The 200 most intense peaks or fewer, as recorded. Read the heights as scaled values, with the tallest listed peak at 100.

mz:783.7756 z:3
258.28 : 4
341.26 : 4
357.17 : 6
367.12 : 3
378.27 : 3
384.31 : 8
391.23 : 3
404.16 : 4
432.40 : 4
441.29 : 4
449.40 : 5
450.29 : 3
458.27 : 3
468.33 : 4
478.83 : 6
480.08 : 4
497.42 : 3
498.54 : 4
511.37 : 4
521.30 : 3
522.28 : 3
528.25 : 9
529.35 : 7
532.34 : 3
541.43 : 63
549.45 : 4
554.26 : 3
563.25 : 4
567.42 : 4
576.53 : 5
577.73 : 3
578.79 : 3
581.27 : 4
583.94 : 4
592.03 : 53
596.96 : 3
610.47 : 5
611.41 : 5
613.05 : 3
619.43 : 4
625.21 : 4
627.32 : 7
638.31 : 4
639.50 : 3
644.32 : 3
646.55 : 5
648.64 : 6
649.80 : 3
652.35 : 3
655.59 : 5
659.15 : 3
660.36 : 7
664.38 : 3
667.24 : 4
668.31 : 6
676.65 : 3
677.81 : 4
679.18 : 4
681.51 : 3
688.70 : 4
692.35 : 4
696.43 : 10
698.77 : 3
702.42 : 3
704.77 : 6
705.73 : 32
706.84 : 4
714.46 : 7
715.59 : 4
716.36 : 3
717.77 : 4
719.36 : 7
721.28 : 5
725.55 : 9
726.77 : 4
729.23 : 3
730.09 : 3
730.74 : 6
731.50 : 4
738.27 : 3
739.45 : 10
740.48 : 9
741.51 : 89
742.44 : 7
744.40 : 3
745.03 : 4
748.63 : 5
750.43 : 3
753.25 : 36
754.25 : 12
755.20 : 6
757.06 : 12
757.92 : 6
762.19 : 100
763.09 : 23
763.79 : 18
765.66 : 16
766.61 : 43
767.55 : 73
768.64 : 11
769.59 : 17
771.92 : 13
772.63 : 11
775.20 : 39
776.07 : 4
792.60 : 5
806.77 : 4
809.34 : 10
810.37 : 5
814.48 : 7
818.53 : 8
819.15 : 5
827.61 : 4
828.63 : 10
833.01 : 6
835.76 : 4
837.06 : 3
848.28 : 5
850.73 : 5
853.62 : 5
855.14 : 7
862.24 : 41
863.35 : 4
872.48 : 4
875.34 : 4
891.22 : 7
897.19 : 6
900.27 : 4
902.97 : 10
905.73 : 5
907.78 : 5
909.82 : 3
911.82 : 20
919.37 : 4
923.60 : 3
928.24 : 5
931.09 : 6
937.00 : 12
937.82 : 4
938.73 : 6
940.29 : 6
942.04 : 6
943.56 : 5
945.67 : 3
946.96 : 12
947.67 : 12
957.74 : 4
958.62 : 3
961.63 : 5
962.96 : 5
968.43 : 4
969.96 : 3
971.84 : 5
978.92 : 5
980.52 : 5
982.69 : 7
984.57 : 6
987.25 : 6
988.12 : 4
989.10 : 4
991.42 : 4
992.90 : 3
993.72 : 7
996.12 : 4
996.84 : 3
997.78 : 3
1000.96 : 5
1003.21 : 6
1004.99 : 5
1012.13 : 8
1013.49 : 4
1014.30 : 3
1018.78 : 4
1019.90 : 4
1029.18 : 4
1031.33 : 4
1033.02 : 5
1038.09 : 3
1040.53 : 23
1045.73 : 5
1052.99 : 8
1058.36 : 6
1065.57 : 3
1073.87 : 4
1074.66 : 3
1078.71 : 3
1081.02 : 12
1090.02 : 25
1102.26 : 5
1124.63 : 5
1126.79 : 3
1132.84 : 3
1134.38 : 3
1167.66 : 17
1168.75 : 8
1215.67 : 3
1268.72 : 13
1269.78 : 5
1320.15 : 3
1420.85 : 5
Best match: (+43.01)-QVGEAVSILNLTPRAASPIIEK
Confidence: fairly high
Modified residues: carbamylation on the N-terminus | Error: -0.6 ppm | Cleavages seen: 12 of 21 | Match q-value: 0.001 | Order taken from the database: G3-E4, N10-L11, A15-K22
Ions assigned:
762.19	y14(2+)
541.43	y10(2+)
592.03	y11(2+)
862.24	y16(2+)
705.73	y13(2+)
1090.02	y21(2+)
1040.53	y20(2+)
911.82	y17(2+)
1167.66	b11
1268.72	b12
946.96	y18(2+)
828.63	y8
696.43	b7-H2O or y13-H2O(2+)
809.34	b8-H2O or y15-H2O(2+)
739.45	y7-H2O
528.25	b5
818.53	y15(2+)
1168.75	b11 iso1
627.32	b6
714.46	b7
984.57	y9
1269.78	b12 iso1

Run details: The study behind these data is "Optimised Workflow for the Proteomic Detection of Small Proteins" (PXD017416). Biological source: Bacillus subtilis subsp. subtilis str. 168. Sample conditions: strain: 168 trp+; material: cells; extract: Lys-C digest; method: LTQ Orbitrap Elite, CID. How were the ions fragmented? By CID. Fragment m/z values are accurate only to about 0.5.